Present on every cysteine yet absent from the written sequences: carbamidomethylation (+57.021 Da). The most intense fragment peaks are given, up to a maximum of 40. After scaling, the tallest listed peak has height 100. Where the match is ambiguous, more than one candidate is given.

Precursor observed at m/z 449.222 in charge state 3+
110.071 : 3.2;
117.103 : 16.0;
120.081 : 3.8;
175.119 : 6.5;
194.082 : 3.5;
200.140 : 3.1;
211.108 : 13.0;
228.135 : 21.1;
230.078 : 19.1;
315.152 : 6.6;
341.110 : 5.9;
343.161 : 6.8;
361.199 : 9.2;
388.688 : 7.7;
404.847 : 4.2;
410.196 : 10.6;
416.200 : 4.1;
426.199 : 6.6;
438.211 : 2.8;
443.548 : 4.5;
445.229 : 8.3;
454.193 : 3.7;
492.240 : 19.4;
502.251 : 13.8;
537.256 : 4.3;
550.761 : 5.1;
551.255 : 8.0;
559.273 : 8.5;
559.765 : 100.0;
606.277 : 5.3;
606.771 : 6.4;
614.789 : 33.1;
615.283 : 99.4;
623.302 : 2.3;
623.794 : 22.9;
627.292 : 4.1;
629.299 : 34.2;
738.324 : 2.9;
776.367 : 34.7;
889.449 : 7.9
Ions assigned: 175.119 is y1 +R, 361.199 is y2 +W, 492.240 is y3 +M, 629.299 is y4 +H, 315.152 is y4++, 776.367 is y5 +F, 388.688 is y5++, 889.449 is y6 +I, 445.229 is y6++, 502.251 is y7++ +N, 559.765 is y8++ +N(deam), 623.794 is y9++ +Q, 416.200 is y9+++, 228.135 is b2 +VQ, 343.161 is b3 +N(deam), 551.255 is y8-NH3++, 615.283 is y9-NH3++, 211.108 is b2-NH3, 200.140 is a2, 443.548 is parent-NH3+++, 230.078 is internal N(deam)N, 110.071 is imm. H, 120.081 is imm. F
Matches:
* VQN(deam)NIFHMWR [98%]
Elemental formula: C61H88N18O15S | Monoisotopic mass: 1344.6397 Da | Intensity explained: 78% | Cleavages seen: 9 of 9 | Source protein: Transmembrane emp24 domain-containing protein 6 (TMED6, Q8WW62) | Position in protein: 169-178 | Neutral mass: 1344.644 Da

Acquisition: Sample species: Homo sapiens. The peptides come from proteins digested with trypsin. Method used for fragmentation: HCD.